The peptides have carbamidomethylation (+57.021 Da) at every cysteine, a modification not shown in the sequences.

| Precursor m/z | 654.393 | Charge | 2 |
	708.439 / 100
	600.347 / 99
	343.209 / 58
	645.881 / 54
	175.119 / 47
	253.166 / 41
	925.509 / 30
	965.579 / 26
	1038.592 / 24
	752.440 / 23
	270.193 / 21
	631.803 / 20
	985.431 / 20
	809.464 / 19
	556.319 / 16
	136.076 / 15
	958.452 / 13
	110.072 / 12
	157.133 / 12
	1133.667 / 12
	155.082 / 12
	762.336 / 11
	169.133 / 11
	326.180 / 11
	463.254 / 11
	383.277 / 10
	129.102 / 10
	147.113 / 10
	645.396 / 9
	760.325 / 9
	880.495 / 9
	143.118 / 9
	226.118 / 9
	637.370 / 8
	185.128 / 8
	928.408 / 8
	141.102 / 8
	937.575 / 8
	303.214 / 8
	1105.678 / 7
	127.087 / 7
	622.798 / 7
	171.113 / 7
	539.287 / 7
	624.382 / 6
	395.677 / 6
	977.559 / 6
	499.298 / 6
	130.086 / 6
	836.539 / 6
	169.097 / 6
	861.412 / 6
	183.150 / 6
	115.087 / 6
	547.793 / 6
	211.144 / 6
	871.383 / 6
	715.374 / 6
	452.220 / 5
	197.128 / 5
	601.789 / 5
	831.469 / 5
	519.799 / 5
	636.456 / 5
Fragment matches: 175.119 = y1+ +R; 343.209 = y3+ +PA; 600.347 = y5+ +KE; 715.374 = y6+ +D; 925.509 = y8+ +PL; 463.254 = y8++; 1038.592 = y9+ +L; 519.799 = y9++; 270.193 = b2+ +LR; 383.277 = b3+ +L; 708.439 = b6+ +PLD; 836.539 = b7+ +K; 965.579 = b8+ +E; 1133.667 = b10+ +PA; 326.180 = y3-NH3+; 253.166 = b2-NH3+; 1105.678 = a10+; 645.881 = precursor-NH3++; 141.102 = internal PA-CO; 169.097 = internal PA; 183.150 = internal LP-CO; 211.144 = internal LP
Candidates, best first:
* LRLPLDKEPAR	near certain
Modifications: none
Matched intensity: 60%
Bonds covered: 7 of 10
Protein match: Plectin (PLEC, Q15149)
Protein's organism: Homo sapiens
Measured neutral mass: 1306.771 Da
Probably co-isolated: SGDRGETGPAGPAGPVGPVGAR (3+), giving 499.298 = y5+; 556.319 = y6+; 752.440 = y8+; 760.325 = b8+; 809.464 = y9+; 880.495 = y10+; 928.408 = b10+; 977.559 = y11+; 985.431 = b11+

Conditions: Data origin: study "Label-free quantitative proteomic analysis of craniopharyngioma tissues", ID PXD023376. The sample is from Homo sapiens. Recorded for this sample: material: tumor tissue; clinical group: papillary craniopharyngioma. The protease used was trypsin. Instrument: Q Exactive Plus; fragmentation: HCD.